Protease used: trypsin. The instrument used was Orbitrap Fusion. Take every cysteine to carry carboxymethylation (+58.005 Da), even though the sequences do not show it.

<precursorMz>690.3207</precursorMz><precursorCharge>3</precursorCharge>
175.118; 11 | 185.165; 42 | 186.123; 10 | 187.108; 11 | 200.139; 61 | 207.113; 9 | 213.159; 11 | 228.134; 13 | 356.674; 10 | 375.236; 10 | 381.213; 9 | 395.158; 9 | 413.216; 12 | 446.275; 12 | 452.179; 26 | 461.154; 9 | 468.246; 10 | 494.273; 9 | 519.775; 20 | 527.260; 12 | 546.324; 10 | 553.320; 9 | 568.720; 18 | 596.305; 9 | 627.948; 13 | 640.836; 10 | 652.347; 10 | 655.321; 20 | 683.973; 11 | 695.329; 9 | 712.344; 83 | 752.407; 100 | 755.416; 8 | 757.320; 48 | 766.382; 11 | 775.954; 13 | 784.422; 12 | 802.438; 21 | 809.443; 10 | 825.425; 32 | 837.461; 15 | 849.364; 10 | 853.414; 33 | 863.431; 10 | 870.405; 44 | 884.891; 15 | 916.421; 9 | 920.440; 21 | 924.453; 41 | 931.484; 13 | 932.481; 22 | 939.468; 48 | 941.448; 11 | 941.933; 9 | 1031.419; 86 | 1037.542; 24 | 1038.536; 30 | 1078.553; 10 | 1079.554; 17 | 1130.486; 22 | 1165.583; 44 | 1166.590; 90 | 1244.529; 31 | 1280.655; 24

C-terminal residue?
Lysine, i.e. K.

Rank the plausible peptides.
HFIEQGINVCLCQSYAK (confidence 99%)

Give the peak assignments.
y2-H2O = 200.139, b6++ = 356.674, y3 = 381.213, b7++ = 413.216, y4 = 468.246, b9++ = 519.775, b4 = 527.260, y5 = 596.305, b5 = 655.321, b6 = 712.344, y6 = 757.320, b7 = 825.425, y7 = 870.405, b8 = 939.468, y8 = 1031.419, b9 = 1038.536, y9 = 1130.486, y10 = 1244.529

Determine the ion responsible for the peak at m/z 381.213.
The peak at m/z 381.213 is assigned to y3, which represents the last 3 residues (YAK), charge 1+.

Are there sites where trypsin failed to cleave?
No missed sites.